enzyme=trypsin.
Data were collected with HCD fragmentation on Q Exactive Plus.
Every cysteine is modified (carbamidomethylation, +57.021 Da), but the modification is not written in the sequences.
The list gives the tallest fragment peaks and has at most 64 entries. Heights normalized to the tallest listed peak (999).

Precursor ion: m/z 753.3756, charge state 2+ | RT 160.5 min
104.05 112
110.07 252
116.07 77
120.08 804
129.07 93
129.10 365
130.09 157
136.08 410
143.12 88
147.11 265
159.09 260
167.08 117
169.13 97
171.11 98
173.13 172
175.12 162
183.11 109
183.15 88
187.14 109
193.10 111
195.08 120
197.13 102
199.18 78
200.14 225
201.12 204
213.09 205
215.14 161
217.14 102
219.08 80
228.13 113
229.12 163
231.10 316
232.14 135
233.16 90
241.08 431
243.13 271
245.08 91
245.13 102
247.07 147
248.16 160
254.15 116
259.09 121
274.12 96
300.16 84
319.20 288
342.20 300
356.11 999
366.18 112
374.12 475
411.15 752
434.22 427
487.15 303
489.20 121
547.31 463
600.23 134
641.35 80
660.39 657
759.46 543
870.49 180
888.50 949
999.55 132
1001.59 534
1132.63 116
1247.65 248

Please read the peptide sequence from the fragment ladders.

Precursor m/z 753.3756 at 2+ works out to 1504.737 Da neutral mass.

From the C-terminus, the y series, with water plus one proton (19.018) as its origin:
y1 147.11: +128.09 = K
y2 248.16: +101.05 = T
y3 319.20: +71.04 = A
y4 434.22: +115.02 = D
y5 547.31: +113.09 = L/I
y6 660.39: +113.08 = L/I
y7 759.46: +99.07 = V
y8 888.50: +129.04 = E
y9 1001.59: +113.09 = L/I
y10 1132.63: +131.04 = M
y11 1247.65: +115.02 = D
Remaining mass between the last y ion and MH+: 258.09 = perhaps E + E

Reading from the N-terminal end, the b series starts at a proton (1.007):
b2 259.09: +258.08 = perhaps E + E
b3 374.12: +115.03 = D

Sequence with mass gaps: <gap 258.08>DMLEVLLDATK. Read L as L or I.

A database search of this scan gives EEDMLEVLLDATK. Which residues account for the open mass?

258.08 Da is EE, whose residues add up to 258.085.
Its calculated mass is 1504.733 Da, and the precursor gives 1504.737.

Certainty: confident
Ion assignments: imm. M = 104.05 | y1-H2O = 129.10 | y1-NH3 = 130.09 | y1 = 147.11 | internal EV-CO = 201.12 | internal LE-CO = 215.14 | internal ML-CO = 217.14 | internal DM-CO = 219.08 | internal EV = 229.12 | a2 = 231.10 | b2-H2O = 241.08 | internal LE = 243.13 | internal ED = 245.08 | internal ML = 245.13 | internal DM = 247.07 | y2 = 248.16 | b2 = 259.09 | internal LDA = 300.16 | y3 = 319.20 | internal LEV = 342.20 | b3-H2O = 356.11 | b3 = 374.12 | y4 = 434.22 | b4-H2O = 487.15 | internal EDML = 489.20 | y5 = 547.31 | b5-H2O = 600.23 | y6 = 660.39 | y7 = 759.46 | y8-H2O = 870.49 | y8 = 888.50 | y9 = 1001.59 | y10 = 1132.63 | y11 = 1247.65